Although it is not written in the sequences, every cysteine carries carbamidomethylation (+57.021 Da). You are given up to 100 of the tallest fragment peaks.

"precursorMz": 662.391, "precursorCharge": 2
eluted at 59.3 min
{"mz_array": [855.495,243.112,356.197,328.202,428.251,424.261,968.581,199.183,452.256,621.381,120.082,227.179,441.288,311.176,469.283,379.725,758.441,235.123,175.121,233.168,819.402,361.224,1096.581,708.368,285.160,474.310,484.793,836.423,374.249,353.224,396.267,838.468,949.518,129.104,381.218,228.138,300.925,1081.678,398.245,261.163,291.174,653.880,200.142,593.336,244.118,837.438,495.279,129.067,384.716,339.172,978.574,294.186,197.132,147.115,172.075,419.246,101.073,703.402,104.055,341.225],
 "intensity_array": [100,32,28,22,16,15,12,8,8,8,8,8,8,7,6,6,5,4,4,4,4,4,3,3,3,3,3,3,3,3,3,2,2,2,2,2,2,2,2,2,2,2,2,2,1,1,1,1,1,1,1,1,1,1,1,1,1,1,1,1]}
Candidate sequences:
- AGNLLPHFISVR (0.99)
Cleavages seen: 9 of 11
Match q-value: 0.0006
Protein: Glycine--tRNA ligase beta subunit (glyS, A0AAW8RCC2)
Taxon: Carnobacterium divergens
Residues the ladder does not order: A1-G2, S10-V11
Ion assignments: 101.073 -> a2, 120.082 -> Imm-F, 129.067 -> b2, 172.075 -> internal GN, 175.121 -> y1, 199.183 -> internal LL-CO, 200.142 -> internal NL-CO, 227.179 -> internal LL, 228.138 -> internal NL, 233.168 -> internal FI-CO, 235.123 -> internal PH, 243.112 -> b3, 261.163 -> internal FI, 285.160 -> internal GNL, 328.202 -> a4, 339.172 -> b4-NH3, 341.225 -> internal NLL, 356.197 -> b4, 361.224 -> y3, 379.725 -> y6^2, 398.245 -> internal GNLL, 419.246 -> y7-H2O^2, 428.251 -> y7^2, 441.288 -> a5, 452.256 -> b5-NH3, 469.283 -> b5, 474.310 -> y4, 484.793 -> y8^2, 495.279 -> internal LPHF, 621.381 -> y5, 653.880 -> precursor-NH3^2, 703.402 -> b7, 758.441 -> y6, 838.468 -> y7-NH3, 855.495 -> y7, 968.581 -> y8

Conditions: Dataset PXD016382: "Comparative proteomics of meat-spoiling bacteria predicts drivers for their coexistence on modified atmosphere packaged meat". Conditions of this sample: material: bacterial cells; medium: meat simulation medium; time: exponential growth phase. Protease: trypsin. Run on Q Exactive HF-X, fragmented with HCD.